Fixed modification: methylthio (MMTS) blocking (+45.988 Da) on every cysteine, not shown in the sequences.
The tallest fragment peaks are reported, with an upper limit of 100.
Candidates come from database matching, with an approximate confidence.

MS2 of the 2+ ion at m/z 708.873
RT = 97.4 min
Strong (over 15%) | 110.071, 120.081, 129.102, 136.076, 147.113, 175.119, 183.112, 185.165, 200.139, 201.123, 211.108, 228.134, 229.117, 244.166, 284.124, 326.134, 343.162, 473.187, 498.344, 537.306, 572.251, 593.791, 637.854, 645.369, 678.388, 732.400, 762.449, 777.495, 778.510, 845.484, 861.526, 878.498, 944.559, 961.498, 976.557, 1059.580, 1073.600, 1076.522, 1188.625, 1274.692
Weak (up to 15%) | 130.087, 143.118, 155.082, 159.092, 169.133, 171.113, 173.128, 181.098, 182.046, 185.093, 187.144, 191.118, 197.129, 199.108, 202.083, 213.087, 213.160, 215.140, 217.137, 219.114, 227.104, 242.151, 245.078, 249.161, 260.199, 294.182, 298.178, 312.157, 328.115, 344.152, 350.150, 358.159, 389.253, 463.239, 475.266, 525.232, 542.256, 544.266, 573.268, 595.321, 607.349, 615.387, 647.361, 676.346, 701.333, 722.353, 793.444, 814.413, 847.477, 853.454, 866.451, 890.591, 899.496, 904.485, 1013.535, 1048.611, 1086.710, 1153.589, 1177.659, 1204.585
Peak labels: {"175.12": "y1 +R", "475.27": "y4 +QTA", "645.37": "y6 +GI", "732.40": "y7 +S", "845.48": "y8 +L", "944.56": "y9 +V", "1059.58": "y10 +D", "1188.63": "y11 +E", "229.12": "b2 +DI", "358.16": "b3 +E", "473.19": "b4 +D", "572.25": "b5 +V", "211.11": "b2-18", "1153.59": "b11-18", "201.12": "a2", "544.27": "a5"}
Shortlist:
  DIEDVLSGIQTAR: near certain
Modified residues: none
Elemental formula: C59H101N17O23
Calculated monoisotopic mass: 1415.7256 Da
Intensity explained: 29%
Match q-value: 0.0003
Protein: Calcium uptake protein 2, mitochondrial (Micu2, Q99P63)
Organism: Rattus norvegicus
Precursor neutral mass: 1415.731 Da
Order not fixed by the main ion series: D1-I2, G8-I9, Q10-A12

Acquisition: The origin of the sample is Rattus norvegicus. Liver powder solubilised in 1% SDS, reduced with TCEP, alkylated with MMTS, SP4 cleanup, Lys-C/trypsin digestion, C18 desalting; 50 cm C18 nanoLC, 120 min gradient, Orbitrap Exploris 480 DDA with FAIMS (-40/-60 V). enzyme=trypsin. The spectra come from Orbitrap Exploris 480, and fragmentation was by HCD.